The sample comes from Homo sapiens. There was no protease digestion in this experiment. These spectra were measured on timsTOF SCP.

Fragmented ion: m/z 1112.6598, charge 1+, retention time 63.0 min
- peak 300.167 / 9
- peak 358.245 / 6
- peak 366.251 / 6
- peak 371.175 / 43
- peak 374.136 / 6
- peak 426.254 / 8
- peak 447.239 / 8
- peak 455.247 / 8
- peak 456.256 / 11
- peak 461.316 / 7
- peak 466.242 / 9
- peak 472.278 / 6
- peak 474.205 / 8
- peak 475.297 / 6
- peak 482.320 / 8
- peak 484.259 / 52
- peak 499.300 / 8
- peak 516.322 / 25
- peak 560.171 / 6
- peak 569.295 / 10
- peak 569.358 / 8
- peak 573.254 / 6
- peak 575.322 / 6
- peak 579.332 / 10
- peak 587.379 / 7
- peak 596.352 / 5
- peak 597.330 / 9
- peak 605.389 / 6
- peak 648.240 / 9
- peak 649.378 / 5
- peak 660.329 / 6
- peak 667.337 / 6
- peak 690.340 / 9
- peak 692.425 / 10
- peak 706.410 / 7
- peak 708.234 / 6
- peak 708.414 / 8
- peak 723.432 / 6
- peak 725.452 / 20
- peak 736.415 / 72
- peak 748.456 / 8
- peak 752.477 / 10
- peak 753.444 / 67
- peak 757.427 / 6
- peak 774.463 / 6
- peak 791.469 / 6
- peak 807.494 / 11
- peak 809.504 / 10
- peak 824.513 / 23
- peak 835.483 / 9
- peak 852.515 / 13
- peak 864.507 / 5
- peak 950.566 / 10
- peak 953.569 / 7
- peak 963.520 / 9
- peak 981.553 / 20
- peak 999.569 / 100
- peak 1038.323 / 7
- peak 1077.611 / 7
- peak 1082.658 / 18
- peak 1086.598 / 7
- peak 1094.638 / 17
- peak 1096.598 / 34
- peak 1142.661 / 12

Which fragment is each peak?
371.175 -> b3, 466.242 -> b4-H2O, 484.259 -> b4, 499.300 -> y4-NH3, 516.322 -> y4, 569.358 -> internal WLLR, 579.332 -> b5-H2O, 725.452 -> y6-NH3, 736.415 -> b6-NH3, 753.444 -> b6, 824.513 -> a7, 835.483 -> b7-NH3, 852.515 -> b7, 953.569 -> a8, 981.553 -> b8, 1094.638 -> prec-H2O

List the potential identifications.
SPWLLRVEL
Est. probability: 99%
Not ruled out: none found

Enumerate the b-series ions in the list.
b3, b4, b6, b7 and b8.

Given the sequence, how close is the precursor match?
The calculated m/z is 1112.6463, so the error is +12.2 ppm.

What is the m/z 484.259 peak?
m/z 484.259 = b4; the first 4 residues (SPWL), charge 1+.

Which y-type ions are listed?
y4.